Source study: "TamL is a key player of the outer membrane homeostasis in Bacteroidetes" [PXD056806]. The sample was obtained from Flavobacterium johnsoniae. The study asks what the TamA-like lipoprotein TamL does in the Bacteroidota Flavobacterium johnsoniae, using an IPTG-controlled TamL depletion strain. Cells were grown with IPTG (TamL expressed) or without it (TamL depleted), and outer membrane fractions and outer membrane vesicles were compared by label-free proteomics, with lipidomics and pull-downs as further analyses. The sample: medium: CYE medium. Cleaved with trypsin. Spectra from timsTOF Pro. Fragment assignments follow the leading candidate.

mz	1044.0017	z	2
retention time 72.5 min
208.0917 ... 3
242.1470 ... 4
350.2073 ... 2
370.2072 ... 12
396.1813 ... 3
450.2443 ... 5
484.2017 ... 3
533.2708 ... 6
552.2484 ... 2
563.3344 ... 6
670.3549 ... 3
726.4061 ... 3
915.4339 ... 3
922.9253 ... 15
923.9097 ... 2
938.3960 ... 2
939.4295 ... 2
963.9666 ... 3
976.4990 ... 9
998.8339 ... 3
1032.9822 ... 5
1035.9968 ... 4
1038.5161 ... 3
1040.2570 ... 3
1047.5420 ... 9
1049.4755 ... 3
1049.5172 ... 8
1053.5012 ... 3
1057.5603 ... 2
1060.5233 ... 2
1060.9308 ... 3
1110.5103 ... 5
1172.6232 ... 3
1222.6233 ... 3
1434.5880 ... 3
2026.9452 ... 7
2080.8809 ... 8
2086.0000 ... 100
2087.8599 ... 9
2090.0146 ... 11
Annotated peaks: b2 (242.1470), b3 (370.2072), b4 (533.2708), y5 (563.3344), y6 (726.4061), y15 2+ (922.9253), y8 (976.4990), b9 (1110.5103), p (2086.0000)
Best match: LQQYGEDYLSYYITTTK as its M+1 isotope, probability 85%
Formula: C96H140N20O32
Precursor neutral mass: 2085.989 Da (M+1 peak)
Stretches of unproven order: L1-Q2, G5-L9, S10-Y11, I13-K17